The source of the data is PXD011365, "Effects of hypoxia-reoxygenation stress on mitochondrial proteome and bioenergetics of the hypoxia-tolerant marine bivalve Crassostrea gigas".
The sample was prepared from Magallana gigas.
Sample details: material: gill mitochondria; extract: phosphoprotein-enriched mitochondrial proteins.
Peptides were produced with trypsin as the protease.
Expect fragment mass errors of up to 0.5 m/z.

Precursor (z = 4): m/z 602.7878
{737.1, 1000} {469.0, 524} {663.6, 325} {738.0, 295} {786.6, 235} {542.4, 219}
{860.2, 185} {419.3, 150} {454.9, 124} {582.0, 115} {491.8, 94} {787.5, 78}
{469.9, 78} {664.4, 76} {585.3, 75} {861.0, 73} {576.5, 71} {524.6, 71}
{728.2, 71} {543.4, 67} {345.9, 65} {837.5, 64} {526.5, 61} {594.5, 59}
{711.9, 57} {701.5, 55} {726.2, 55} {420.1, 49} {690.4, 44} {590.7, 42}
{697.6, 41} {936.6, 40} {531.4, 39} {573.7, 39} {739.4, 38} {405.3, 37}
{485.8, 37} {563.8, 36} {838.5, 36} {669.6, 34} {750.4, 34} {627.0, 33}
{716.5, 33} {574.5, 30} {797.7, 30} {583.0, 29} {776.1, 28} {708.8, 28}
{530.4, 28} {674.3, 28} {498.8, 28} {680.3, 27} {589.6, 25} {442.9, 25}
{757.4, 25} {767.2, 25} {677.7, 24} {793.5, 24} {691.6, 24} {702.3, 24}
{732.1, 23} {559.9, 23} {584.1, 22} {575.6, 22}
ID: YRPLC(cam)FVFYTVDWSFDHR
Confidence in the match: almost certain
Other candidates: none
Precursor error: +0.5 ppm; Explained intensity: 56%; Neutral mass: 2407.122 Da; Order not fixed by the main ion series: Y1-L4, T10-R18
Ions assigned:
419.3 b6++
469.0 b7++
491.8 y11+++
530.4 b4+
542.4 b8++
582.0 y9++
663.6 y10++
690.4 b5+
691.6 b5+ iso1
737.1 y11++
786.6 y12++
837.5 b6+
838.5 b6+ iso1
860.2 y13++
936.6 b7+